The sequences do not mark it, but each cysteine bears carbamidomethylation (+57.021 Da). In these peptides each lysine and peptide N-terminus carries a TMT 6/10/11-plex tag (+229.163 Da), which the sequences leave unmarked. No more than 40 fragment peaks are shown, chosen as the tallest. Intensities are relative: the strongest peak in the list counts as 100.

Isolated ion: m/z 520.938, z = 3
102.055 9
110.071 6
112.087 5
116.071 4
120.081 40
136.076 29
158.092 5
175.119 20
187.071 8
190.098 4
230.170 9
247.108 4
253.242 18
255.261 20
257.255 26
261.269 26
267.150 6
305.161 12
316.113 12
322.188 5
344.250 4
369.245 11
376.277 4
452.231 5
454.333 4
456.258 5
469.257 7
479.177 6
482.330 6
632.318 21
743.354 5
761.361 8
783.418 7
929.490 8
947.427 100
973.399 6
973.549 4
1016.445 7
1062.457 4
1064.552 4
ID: RLN[Deamidated]GEEYFFR, probability 99%
PTMs: deamidation on N3; Molecular formula: C69[13C]4H106N17[15N]O20; Explained intensity: 67%; Backbone bonds with an ion: 7 of 9; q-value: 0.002; Precursor neutral mass: 1559.792 Da
Annotation: 947.43 = y7 | 120.08 = imm(F) | 136.08 = imm(Y) | 632.32 = y4 | 175.12 = y1 | 305.16 = y2-17 | 316.11 = int. GEE | 230.17 = tag ion | 102.06 = imm(E) | 761.36 = y5 | 929.49 = b6 | 187.07 = int. GE | 469.26 = y3 | 783.42 = b5-17 | 479.18 = int. GEEY | 482.33 = b2-17 | 112.09 = imm(R-17) | 322.19 = y2 | 452.23 = y3-17 | 743.35 = y5-18 | 158.09 = y1-17 | 1062.46 = y8

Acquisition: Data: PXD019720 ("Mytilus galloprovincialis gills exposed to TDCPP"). The sample was sourced from Mytilus galloprovincialis. Sample conditions: run type: fraction series; material: gills; mixed conditions: control, solvent control (acetone) and TDCPP 10 µg/L at 7 and 28 days; extract: high pH reversed-phase peptide fraction; fraction: fraction 4. The peptides result from digestion with trypsin. Spectrometer: LTQ Orbitrap Elite.